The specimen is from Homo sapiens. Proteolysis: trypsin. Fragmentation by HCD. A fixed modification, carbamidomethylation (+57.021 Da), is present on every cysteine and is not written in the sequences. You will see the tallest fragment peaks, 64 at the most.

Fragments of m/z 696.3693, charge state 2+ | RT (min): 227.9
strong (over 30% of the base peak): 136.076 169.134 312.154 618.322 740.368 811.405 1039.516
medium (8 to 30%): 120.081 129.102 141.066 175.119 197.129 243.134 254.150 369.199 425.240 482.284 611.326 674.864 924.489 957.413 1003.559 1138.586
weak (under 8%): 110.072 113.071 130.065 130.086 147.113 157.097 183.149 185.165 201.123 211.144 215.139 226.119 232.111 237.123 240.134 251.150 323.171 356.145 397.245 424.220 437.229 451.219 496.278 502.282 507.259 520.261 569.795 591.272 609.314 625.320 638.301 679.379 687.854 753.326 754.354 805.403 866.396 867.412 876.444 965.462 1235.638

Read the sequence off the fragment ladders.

The uncharged mass of the precursor at m/z 696.3693 (2+) is 1390.724 Da.

y series | from C-terminus | start H2O + H+ (19.018):
y1 175.119: +156.101 = R
y3 369.199: +194.080 = tentatively G + H, order unknown
y4 482.284: +113.085 = L/I
y5 611.326: +129.042 = E
y6 740.368: +129.042 = E
y7 811.405: +71.037 = A
y8 924.489: +113.084 = L/I
y9 1039.516: +115.027 = D
y10 1138.586: +99.070 = V
y11 1235.638: +97.052 = P
From: last y ion; to: whole peptide (MH+); difference: 156.09 = tentatively R, or G + V, order unknown

The b-ion series, read from the N-terminus, with a start of 1.007 (one proton):
b? 157.097: +156.090 = tentatively R, or G + V, order unknown
b? 254.150: +97.053 = P

These singly charged ions give only part of the sequence: <156.090>PVDLAEEL<194.080>R. Each L may be isoleucine.

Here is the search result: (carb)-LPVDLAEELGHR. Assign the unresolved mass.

156.090 Da is (carb)-L, whose residues add up to 156.090.
194.080 Da is GH, whose residues add up to 194.080.
Calculated mass 1390.720 Da; observed 1390.724 Da.

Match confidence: 99%
Interpreted peaks: y1+ 175.119 | y3+ 369.199 | y4+ 482.284 | y5+ 611.326 | y6+ 740.368 | y7+ 811.405 | y8+ 924.489 | y9+ 1039.516 | y9++ 520.261 | y10+ 1138.586 | y10++ 569.795 | y11+ 1235.638 | y11++ 618.322 | b1+ 157.097 | b2+ 254.150 | b11++ 609.314 | a1+ 129.102 | parent-NH3++ 687.854 | internal PV-CO 169.134 | internal PV 197.129 | internal EL-CO 215.139 | internal EL 243.134 | internal PVD 312.154 | internal PVDL 425.240 | internal PVDLA 496.278 | internal PVDLAE 625.320 | imm(H) 110.072